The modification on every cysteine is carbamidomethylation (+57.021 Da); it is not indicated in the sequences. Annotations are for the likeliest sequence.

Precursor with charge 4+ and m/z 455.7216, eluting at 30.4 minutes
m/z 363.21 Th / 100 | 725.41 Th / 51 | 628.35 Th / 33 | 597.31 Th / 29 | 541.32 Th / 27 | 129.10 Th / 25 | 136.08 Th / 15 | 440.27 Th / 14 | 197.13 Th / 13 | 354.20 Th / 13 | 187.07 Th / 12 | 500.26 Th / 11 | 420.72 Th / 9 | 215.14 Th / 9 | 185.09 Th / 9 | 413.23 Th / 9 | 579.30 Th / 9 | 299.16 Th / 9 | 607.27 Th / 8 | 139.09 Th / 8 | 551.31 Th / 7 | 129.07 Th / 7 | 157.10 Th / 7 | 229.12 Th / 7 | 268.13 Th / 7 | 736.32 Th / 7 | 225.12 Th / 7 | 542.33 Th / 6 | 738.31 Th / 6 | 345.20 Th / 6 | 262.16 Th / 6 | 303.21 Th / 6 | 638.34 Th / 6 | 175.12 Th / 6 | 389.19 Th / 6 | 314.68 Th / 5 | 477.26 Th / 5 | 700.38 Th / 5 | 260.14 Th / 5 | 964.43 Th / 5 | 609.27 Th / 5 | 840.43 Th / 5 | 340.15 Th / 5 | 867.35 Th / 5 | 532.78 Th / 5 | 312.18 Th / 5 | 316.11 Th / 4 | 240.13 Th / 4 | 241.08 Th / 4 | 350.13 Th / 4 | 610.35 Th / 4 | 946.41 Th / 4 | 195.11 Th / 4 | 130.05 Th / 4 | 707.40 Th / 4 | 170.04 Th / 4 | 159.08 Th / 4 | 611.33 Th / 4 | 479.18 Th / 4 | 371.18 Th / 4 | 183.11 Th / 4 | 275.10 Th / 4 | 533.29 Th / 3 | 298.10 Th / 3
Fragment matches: y2 303.21, y3 440.27, y4 541.32, y5 628.35, y5(2+) 314.68, y6 725.41, y6(2+) 363.21, y7 840.43, y7(2+) 420.72, y8(2+) 477.26, b2 260.14, b3 389.19, b5 609.27, b6 738.31, b7 867.35, y1-H2O 129.10, y4-H2O(2+) 262.16, y6-H2O 707.40, y6-H2O(2+) 354.20, y9-H2O(2+) 532.78, b3-H2O 371.18, int. PS-CO 157.10, int. GE-CO 159.08, int. PS 185.09, int. GE 187.07, int. ID 229.12, int. GEQ(+0.98)-H2O 298.10, int. GEQ(+0.98) 316.11, int. EYG 350.13, int. EYGE 479.18, int. PSTHR 579.30, Imm-Y 136.08
Putative peptide: MKEYGEQ(+0.98)IDPSTHRK
Probability: 98%
Not ruled out: n/a
PTMs: deamidation on Q7 | Molecular formula: C77H122N22O27S | Intensity explained: 66% | Bond coverage: 11 of 14 | Protein match: Protein canopy homolog 2 (CNPY2, Q9Y2B0) | Residues: 89-103

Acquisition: Material from Homo sapiens was analysed. Protease: trypsin. Fragmentation method: HCD.